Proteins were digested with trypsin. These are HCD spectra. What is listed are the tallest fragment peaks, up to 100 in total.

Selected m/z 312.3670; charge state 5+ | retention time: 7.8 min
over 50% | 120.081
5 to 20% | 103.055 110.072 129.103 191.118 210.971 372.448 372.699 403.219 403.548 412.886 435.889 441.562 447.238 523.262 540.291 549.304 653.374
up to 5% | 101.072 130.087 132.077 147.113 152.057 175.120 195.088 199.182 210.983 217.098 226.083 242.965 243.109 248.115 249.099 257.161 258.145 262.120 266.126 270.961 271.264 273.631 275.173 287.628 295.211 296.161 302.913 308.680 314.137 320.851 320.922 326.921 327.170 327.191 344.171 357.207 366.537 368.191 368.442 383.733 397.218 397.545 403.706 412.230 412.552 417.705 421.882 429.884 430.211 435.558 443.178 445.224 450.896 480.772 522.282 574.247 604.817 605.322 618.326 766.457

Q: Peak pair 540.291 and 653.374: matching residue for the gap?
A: The step is 113.083; leucine or isoleucine (L/I) has residue mass 113.084 and matches it.

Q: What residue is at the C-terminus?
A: Lysine, K.

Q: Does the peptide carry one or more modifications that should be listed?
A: No, there is none to report.

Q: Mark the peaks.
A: immonium Q at 101.072, immonium H at 110.072, immonium F at 120.081, y1-H2O at 129.103, y1-NH3 at 130.087, y1 at 147.113, a2 at 191.118, int. HG at 195.088, int. NQ at 243.109, y2-H2O at 257.161, y2-NH3 at 258.145, int. FN at 262.120, int. QH at 266.126, y2 at 275.173, y8+++ at 320.851, y5++ at 327.191, y9+++ at 366.537, y6++ at 383.733, y3 at 412.230, y11+++ at 447.238, y8++ at 480.772, y4-H2O at 522.282, y4-NH3 at 523.262, y4 at 540.291, y9++ at 549.304, y10-NH3++ at 604.817, y10-NH3++ iso1 at 605.322, y5 at 653.374, y6 at 766.457

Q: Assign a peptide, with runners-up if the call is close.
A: AFNQHGHLIQHQK
Probability: 99%

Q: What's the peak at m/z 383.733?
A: It is y6++ at m/z 383.733: the last 6 residues (LIQHQK), charge 2+.

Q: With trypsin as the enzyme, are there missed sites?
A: No.

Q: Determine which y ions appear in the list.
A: y1, y2, y3, y4, y5, y6, y8, y9 and y11.

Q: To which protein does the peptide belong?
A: Zinc finger protein 250 (ZNF250, P15622), residues 543 to 555.